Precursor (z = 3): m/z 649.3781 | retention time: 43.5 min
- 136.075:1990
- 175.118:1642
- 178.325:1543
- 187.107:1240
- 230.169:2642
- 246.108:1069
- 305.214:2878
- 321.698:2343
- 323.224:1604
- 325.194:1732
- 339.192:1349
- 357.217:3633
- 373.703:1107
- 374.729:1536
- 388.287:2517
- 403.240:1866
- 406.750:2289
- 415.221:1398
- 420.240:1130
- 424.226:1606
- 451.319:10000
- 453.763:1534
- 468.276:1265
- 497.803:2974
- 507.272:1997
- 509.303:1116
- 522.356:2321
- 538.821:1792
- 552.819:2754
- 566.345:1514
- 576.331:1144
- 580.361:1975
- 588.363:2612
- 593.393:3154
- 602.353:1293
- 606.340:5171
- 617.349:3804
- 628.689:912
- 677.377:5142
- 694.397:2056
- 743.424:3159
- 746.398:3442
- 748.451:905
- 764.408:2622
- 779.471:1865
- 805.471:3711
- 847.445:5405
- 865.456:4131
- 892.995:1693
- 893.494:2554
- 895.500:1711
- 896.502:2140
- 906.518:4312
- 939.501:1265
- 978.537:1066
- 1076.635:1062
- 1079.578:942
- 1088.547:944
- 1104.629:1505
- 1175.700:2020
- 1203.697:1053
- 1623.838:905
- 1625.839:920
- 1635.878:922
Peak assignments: 451.319 [y1] | 580.361 [y2] | 743.424 [y3] | 509.303 [b6^2] | 1104.629 [b7] | 552.819 [b7^2] | 1203.697 [b8] | 602.353 [b8^2] | 1076.635 [a7] | 1175.700 [a8] | 136.075 [imm Y] | 305.214 [intact tag]
Assignment: (+304.21)-RLISENSVYEK(+304.21)
Estimated probability: 0.99
Precursor error: -0.3 ppm; Share of listed intensity explained: 22%; Cleavages seen: 5 of 10; Taxon: Homo sapiens; Residues the ladder does not order: R1-N6

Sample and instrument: The biological material was derived from Homo sapiens. The sample: strain: SK-N-BE(2)C; material: cells; medium: DMEM with 10% fetal bovine serum; mixed conditions: Regorafenib vs DMSO vehicle, DHODH shRNA knockdown vs LacZ control; fraction: fraction 7. The protease here was trypsin. Mass spectrometer Orbitrap Fusion Lumos, fragmentation HCD.